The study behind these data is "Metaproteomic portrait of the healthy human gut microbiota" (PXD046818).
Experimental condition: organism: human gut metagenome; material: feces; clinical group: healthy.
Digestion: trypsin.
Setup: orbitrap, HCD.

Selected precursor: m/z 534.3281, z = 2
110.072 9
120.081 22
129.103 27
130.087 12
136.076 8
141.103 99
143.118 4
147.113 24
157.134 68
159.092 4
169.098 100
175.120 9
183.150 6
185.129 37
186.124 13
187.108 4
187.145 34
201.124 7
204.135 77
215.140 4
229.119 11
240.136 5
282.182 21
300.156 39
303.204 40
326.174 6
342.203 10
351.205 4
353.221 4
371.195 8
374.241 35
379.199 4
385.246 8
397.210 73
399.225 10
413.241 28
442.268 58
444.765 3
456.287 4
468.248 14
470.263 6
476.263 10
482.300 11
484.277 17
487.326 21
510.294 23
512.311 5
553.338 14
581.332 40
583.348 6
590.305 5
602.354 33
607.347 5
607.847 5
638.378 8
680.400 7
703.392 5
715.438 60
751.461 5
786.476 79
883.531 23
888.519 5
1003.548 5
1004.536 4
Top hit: IAPALDIAVGK - almost certain, 99%
Mods: none; Explained intensity: 81%; Bond coverage: 9 of 10; Residues whose order the peaks leave open: I1-A2
Fragment assignments: {"y1-H2O+": 129.103, "y1-NH3+": 130.087, "int. AP-CO": 141.103, "y1+": 147.113, "a2+": 157.134, "int. AP": 169.098, "b2+": 185.129, "y2-H2O+": 186.124, "y2-NH3+": 187.108, "int. LD-CO": 201.124, "y2+": 204.135, "int. LD": 229.119, "int. APA": 240.136, "b3+": 282.182, "int. ALD": 300.156, "y3+": 303.204, "int. LDI": 342.203, "b4+": 353.221, "y4+": 374.241, "int. PALD": 397.210, "int. DIAV": 399.225, "int. ALDI": 413.241, "y9++": 442.268, "y5+": 487.326, "int. PALDI": 510.294, "a6+": 553.338, "b6+": 581.332, "y6+": 602.354, "y7+": 715.438, "y8+": 786.476, "y9+": 883.531}